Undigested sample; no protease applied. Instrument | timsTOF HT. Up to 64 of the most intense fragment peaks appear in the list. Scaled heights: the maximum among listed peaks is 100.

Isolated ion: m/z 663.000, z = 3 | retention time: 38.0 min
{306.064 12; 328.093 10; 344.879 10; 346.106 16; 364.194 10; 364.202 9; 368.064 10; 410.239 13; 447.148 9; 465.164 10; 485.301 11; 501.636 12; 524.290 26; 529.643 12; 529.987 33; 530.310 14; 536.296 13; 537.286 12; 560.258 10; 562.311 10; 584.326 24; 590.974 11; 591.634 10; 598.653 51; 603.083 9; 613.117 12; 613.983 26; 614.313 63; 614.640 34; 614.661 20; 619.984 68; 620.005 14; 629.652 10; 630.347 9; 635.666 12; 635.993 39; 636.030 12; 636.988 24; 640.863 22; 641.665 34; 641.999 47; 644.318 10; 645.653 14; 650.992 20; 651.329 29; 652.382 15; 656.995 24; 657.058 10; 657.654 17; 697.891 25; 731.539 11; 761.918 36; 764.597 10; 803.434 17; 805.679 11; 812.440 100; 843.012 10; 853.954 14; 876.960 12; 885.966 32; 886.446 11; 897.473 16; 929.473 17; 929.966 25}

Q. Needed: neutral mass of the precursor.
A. Multiplying (m/z − 1.00728) by 3 gives a neutral mass of 1985.978 Da.

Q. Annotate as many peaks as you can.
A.
* 524.290 = y4+
* 652.382 = y5+
* 584.326 = y9++
* 640.863 = y10++
* 697.891 = y11++
* 761.918 = y12++
* 812.440 = y13++
* 885.966 = y14++
* 590.974 = y14+++
* 929.473 = y15++
* 619.984 = y15+++
* 465.164 = b4+
* 803.434 = y13-H2O++
* 853.954 = y14-CH4SO++
* 876.960 = y14-H2O++
* 897.473 = y15-CH4SO++
* 346.106 = b3-H2O+
* 447.148 = b4-H2O+
* 641.665 = precursor-CH4SO+++
* 656.995 = precursor-H2O+++
* 641.999 = precursor-CH4SO+++ isotope
* 929.966 = y15++ isotope

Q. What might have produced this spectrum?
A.
  [Acetyl]-SSM[Oxidation]TQNLREVMKVMFK (confidence 99%)